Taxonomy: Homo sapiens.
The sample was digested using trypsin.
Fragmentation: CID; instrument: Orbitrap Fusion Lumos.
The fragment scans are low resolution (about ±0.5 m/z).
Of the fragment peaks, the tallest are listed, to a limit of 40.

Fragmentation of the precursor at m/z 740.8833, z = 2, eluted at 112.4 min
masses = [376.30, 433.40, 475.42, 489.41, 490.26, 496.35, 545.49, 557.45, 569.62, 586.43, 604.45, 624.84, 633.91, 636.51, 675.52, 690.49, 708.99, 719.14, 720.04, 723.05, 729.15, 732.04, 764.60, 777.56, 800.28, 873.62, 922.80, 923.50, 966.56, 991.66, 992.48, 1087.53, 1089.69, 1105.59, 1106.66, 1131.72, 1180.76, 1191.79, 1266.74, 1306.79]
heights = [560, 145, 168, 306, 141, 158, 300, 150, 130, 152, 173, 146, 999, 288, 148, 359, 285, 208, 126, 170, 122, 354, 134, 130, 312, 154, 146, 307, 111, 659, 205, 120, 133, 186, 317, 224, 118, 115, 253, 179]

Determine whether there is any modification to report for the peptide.
Yes. On the peptide: carbamidomethylation on C3 and a TMT 6/10/11-plex tag on K10.

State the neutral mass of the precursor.
The value is 1479.752 Da, the product of (m/z − 1.00728) and 2.

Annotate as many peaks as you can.
m/z 376.30: y(1)
m/z 489.41: y(2)
m/z 636.51: y(3)
m/z 991.66: y(6)
m/z 496.35: y(6)²⁺
m/z 1106.66: y(7)
m/z 1266.74: y(8)
m/z 633.91: y(8)²⁺
m/z 690.49: y(9)²⁺
m/z 490.26: b(4)
m/z 992.48: b(8)
m/z 1105.59: b(9)
m/z 1089.69: y(7)-NH3
m/z 624.84: y(8)-H2O²⁺
m/z 1087.53: b(9)-H2O
m/z 732.04: parent-H2O²⁺

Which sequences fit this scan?
TIC[Carbamidomethyl]DPEEFLK[TMT6plex] (confidence 99%)

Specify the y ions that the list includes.
y1, y2, y3, y6, y7, y8 and y9.

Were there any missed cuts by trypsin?
Missed sites: 0.